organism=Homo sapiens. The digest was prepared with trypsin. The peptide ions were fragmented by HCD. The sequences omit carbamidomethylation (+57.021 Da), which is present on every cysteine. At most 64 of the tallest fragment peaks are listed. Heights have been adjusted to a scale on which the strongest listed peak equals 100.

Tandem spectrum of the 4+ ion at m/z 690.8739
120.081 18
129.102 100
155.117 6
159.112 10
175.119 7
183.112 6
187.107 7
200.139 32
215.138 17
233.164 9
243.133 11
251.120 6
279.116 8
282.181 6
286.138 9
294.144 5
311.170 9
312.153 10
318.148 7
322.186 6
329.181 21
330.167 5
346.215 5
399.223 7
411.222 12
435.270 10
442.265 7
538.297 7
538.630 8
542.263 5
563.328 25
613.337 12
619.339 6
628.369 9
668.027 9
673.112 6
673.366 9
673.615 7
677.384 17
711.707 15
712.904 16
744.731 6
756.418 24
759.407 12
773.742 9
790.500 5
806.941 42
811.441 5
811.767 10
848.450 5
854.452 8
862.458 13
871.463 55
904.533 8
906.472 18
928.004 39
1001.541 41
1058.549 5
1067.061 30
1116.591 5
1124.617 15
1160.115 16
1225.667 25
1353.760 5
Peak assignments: 175.119 y1 | 322.186 y2 | 435.270 y3 | 563.328 y4 | 346.215 y5(2+) | 904.533 y7 | 1124.617 y9 | 1225.667 y10 | 613.337 y10(2+) | 1353.760 y11 | 677.384 y11(2+) | 712.904 y12(2+) | 756.418 y13(2+) | 806.941 y14(2+) | 538.297 y14(3+) | 871.463 y15(2+) | 928.004 y16(2+) | 1001.541 y17(2+) | 668.027 y17(3+) | 1067.061 y18(2+) | 711.707 y18(3+) | 1116.591 y19(2+) | 744.731 y19(3+) | 1160.115 y20(2+) | 773.742 y20(3+) | 811.441 y21(3+) | 854.452 y22(3+) | 673.112 y23(4+) | 200.139 b2 | 329.181 b3 | 442.265 b4 | 628.369 b6 | 759.407 b7 | 906.472 b8 | 862.458 y15-18(2+) | 1058.549 y18-17(2+) | 183.112 b2-17 | 311.170 b3-18 | 312.153 b3-17 | 159.112 SV-28 internal | 187.107 SV internal | 215.138 EL-28 internal | 243.133 EL internal | 251.120 MF-28 internal | 279.116 MF internal | 318.148 SVM internal | 330.167 ELS internal | 120.081 imm F | 538.630 y14(3+)+i | 673.366 y23(4+)+i | 673.615 y23(4+)+2i
Top hit: AKELSVMFIETSAKTGYNVKQLFR - near certain, 99%
Chemical formula: C125H202N32O36S; Precursor mass error: -0.6 ppm; Explained intensity: 80%; Bonds covered: 21 of 23; Protein's organism: Homo sapiens; Precursor neutral mass: 2759.466 Da